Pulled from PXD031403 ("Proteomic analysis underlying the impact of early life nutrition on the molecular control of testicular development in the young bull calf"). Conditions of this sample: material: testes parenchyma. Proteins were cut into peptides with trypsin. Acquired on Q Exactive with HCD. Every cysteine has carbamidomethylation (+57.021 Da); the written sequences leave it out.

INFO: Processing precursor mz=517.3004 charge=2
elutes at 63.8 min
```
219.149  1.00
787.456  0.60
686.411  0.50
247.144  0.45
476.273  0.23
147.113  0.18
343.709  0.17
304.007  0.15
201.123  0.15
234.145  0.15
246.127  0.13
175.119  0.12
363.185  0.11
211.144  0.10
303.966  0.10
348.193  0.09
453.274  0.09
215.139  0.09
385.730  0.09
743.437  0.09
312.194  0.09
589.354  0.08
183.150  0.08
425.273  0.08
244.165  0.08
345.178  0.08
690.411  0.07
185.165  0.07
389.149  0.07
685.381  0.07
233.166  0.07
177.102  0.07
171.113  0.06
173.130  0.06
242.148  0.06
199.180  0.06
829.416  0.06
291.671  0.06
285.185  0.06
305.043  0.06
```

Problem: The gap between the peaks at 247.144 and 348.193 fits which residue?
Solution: The match is threonine (T): gap 101.049, residue mass 101.048.

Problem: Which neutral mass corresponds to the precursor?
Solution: With 1.00728 as the proton mass, (m/z − 1.00728) × 2 = 1032.586 Da.

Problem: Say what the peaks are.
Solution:
147.113  y1+
173.130  internal VT-CO
183.150  internal PI-CO
201.123  internal VT
211.144  internal PI
219.149  a2+
234.145  y2+
247.144  b2+
312.194  internal TPI
343.709  y6++
345.178  y3-H2O+
348.193  b3+
363.185  y3+
425.273  internal TPIL
453.274  internal PILE
476.273  y4+
589.354  y5+
686.411  y6+
787.456  y7+

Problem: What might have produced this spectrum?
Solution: FVTPILESK
ID confidence: 0.99

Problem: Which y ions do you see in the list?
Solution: y1, y2, y3, y4, y5, y6 and y7.

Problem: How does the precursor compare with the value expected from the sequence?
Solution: The calculated m/z equals 517.3001; accordingly, the error equals +0.7 ppm.